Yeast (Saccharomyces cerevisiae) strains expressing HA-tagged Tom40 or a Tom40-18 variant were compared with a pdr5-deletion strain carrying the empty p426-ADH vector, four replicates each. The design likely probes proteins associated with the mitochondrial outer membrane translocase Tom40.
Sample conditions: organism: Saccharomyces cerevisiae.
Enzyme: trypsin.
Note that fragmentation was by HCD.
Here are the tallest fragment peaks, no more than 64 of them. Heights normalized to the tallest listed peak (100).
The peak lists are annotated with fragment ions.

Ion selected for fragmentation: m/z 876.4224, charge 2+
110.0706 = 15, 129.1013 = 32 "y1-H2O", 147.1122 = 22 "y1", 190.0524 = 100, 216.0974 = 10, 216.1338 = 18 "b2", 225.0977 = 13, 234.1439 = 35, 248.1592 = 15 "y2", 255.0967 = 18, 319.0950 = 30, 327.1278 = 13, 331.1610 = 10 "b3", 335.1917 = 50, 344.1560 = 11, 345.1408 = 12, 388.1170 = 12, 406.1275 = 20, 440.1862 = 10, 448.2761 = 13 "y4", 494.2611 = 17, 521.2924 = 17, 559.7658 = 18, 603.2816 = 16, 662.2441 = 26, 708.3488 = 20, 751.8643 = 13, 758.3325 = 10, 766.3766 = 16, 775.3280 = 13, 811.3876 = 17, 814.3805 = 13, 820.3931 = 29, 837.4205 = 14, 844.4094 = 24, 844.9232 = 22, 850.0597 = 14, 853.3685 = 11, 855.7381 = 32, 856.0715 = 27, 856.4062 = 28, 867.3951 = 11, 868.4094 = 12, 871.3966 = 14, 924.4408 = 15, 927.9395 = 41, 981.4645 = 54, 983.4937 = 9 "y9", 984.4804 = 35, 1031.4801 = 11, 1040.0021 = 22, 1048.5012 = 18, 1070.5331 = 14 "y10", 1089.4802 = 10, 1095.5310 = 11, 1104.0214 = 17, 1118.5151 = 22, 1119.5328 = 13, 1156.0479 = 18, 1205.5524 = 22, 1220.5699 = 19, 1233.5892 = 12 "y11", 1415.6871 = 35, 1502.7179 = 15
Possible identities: {"SKDSTYSM[+15.9949]SSTLSLTK": "90%"}
Elemental formula: C72H122N18O30S; Theoretical neutral mass: 1750.8295 Da; Explained intensity: 11%; Observed mass: 1750.830 Da; Order not shown by the fragments: S1-K2, S4-T5, M8-L12, S13-L14